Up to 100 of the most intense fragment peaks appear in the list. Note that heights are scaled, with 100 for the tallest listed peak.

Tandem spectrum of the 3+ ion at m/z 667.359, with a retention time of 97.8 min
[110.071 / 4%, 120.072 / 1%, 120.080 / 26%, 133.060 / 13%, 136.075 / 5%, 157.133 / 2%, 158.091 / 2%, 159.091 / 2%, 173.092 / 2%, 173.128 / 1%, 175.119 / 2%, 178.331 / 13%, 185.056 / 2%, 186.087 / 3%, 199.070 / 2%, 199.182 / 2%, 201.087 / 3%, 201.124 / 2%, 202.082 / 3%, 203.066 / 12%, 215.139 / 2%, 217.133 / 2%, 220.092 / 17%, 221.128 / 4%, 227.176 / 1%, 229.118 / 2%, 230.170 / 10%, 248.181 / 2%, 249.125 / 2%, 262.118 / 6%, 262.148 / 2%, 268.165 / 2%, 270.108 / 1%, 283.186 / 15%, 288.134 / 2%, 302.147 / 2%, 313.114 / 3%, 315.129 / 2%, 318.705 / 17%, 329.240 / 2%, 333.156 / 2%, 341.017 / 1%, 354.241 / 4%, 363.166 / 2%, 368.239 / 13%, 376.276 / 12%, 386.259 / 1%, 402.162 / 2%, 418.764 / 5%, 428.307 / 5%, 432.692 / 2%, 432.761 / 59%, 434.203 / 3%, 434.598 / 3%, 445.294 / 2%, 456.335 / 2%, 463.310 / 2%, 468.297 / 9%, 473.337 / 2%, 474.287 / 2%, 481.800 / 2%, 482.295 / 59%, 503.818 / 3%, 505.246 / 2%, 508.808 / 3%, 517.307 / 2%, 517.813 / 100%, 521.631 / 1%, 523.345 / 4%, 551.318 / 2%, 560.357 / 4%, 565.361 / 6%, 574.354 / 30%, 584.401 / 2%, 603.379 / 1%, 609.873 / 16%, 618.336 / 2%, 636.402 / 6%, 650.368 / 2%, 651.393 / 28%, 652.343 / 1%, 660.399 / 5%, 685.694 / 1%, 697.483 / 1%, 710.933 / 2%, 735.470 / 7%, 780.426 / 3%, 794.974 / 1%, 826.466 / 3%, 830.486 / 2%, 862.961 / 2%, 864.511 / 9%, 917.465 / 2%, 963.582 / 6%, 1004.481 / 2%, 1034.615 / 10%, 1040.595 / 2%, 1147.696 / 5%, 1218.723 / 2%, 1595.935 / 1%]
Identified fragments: immonium H = 110.071; immonium F = 120.080; y1 = 133.060; int. NA-CO = 158.091; int. AT = 173.092; int. NA = 186.087; int. AE = 201.087; int. VE-CO = 201.124; y2-H2O = 202.082; y2-NH3 = 203.066; y2 = 220.092; int. TF-CO = 221.128; int. VE = 229.118; intact tag = 230.170; int. TF = 249.125; int. FN = 262.118; b3²⁺ = 283.186; int. NAE = 315.129; b4²⁺ = 318.705; b1 = 329.240; int. FNA = 333.156; int. TFN = 363.166; b5²⁺ = 368.239; y4-H2O = 402.162; b2 = 428.307; b6²⁺ = 432.761; int. ATFN = 434.203; b7²⁺ = 482.295; b8-H2O²⁺ = 508.808; b8²⁺ = 517.813; b3 = 565.361; b9²⁺ = 574.354; b10²⁺ = 609.873; b4 = 636.402; b11-H2O²⁺ = 651.393; b11²⁺ = 660.399; b5 = 735.470; b14²⁺ = 826.466; b6 = 864.511; b7 = 963.582; b8 = 1034.615; b9 = 1147.696
Rank 1: (+229.16)-VVHAVEVALATFNAESN
ID confidence: 99%
Modified residues: a TMT 6/10/11-plex tag on the N-terminus; Chemical formula: C86[13C]4H143N22[15N]O28; Theoretical neutral mass: 1999.0577 Da; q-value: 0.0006; Residues the ladder does not order: F12-A14

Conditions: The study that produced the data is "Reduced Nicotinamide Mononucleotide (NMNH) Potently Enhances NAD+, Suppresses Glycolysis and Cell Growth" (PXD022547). The biological material was derived from Homo sapiens. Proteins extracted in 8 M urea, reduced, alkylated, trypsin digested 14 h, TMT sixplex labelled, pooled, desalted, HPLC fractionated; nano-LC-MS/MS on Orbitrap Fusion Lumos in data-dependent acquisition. The proteins underwent trypsin digestion. Instrument: Orbitrap Fusion Lumos; fragmentation: HCD.